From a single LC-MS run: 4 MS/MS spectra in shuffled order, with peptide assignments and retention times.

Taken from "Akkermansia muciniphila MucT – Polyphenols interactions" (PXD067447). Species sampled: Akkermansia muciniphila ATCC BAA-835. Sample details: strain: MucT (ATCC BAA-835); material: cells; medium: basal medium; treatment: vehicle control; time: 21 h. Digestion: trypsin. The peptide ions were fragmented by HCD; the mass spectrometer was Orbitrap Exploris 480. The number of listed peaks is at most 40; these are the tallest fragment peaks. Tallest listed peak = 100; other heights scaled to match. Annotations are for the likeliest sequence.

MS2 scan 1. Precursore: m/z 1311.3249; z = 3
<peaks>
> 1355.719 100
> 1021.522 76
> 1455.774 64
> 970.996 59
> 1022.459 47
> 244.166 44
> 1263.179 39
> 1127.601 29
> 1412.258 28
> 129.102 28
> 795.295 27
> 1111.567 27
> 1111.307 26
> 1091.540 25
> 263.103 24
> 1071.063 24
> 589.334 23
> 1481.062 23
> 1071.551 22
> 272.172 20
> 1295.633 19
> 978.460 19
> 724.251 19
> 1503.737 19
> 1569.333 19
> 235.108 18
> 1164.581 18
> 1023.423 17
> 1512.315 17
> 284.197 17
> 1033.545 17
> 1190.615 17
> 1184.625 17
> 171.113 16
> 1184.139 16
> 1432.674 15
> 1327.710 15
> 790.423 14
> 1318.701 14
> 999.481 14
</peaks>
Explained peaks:
internal IG: 171.113
a2: 235.108
b2: 263.103
y2: 272.172
b7: 724.251
y7: 790.423
b8: 795.295
y18^2+: 970.996
y19^2+: 1021.522
y10: 1033.545
y20^2+: 1071.063
y21^2+: 1127.601
y11: 1164.581
y22^2+: 1184.139
y24^2+: 1263.179
y12: 1295.633
y25-17^2+: 1318.701
y26^2+: 1355.719
y27^2+: 1412.258
y13: 1432.674
y28^2+: 1455.774
y14: 1503.737
y29^2+: 1512.315
y30^2+: 1569.333
Peptide candidates:
* DFMSGDAANLSIGQGTLLVTPLQVAHMMSGVANGYLPR (0.99)
Elution time: 56.0 minutes

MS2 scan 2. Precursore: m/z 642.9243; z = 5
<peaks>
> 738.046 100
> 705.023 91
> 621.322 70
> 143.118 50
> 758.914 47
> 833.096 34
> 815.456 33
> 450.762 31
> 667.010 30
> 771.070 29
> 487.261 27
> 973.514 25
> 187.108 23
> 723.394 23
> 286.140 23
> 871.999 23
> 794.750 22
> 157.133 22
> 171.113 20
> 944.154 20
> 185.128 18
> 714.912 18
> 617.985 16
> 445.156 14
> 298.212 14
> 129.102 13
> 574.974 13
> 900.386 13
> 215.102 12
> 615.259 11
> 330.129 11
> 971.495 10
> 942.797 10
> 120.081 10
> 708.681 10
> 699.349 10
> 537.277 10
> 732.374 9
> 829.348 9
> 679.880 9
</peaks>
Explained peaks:
Imm-F: 120.081
a2: 143.118
b2: 171.113
internal DV-28: 187.108
internal DV: 215.102
b3: 286.140
internal DVD: 330.129
internal DVDD: 445.156
y7^2+: 450.762
y13^3+: 537.277
y14^3+: 574.974
b6: 615.259
y15^3+: 617.985
y10^2+: 621.322
y16^3+: 667.010
y17^3+: 705.023
y18^3+: 738.046
y19^3+: 771.070
y20^3+: 794.750
b8: 829.348
y21^3+: 833.096
b9: 900.386
y24^3+: 942.797
Peptide candidates:
* GLDVDDVDAVVNFELPRDPEDYVHRIGR (0.99)
Elution time: 40.1 minutes

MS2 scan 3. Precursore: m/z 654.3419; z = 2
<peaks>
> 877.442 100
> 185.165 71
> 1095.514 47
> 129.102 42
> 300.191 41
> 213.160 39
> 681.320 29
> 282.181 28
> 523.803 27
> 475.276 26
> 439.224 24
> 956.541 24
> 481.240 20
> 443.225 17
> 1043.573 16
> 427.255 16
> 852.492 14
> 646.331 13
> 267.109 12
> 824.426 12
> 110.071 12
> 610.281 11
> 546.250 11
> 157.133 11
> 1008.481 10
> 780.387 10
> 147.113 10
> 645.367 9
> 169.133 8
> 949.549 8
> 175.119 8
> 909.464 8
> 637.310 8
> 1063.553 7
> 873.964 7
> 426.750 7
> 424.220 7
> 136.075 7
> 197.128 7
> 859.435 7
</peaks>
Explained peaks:
y1-18: 129.102
Imm-Y: 136.075
y1: 147.113
internal PV-28: 169.133
a2: 185.165
internal PV: 197.128
b2: 213.160
b3-18: 282.181
b3: 300.191
y4: 424.220
y9^2+: 439.224
y5: 481.240
y6: 610.281
y7: 681.320
y8: 780.387
y9-18: 859.435
y9: 877.442
y10: 1008.481
y11: 1095.514
Peptide candidates:
* LVSMPVAEGGYGK (0.90)
Elution time: 23.9 minutes

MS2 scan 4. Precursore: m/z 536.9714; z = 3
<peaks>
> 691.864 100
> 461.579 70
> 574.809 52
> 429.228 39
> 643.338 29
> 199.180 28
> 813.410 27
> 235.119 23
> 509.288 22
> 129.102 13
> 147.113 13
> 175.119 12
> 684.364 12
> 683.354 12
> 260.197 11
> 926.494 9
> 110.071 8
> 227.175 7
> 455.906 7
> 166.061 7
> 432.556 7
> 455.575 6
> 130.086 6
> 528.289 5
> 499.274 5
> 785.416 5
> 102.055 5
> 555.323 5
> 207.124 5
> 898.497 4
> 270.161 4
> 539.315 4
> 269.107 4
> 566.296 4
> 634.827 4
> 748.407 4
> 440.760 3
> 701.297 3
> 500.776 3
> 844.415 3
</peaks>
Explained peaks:
Imm-E: 102.055
Imm-H: 110.071
y1: 175.119
a2: 199.180
internal PH-28: 207.124
b2: 227.175
internal PH: 235.119
internal HM: 269.107
y4^2+: 270.161
y10^3+: 429.228
y7^2+: 440.760
y11^3+: 461.579
y12^3+: 499.274
y8-17^2+: 500.776
y8^2+: 509.288
y4: 539.315
y9-17^2+: 566.296
y9^2+: 574.809
y10-17^2+: 634.827
y10^2+: 643.338
y11-17^2+: 683.354
y11^2+: 691.864
y12^2+: 748.407
Peptide candidates:
* ILPHMHLVEHARR (0.99)
Elution time: 12.2 minutes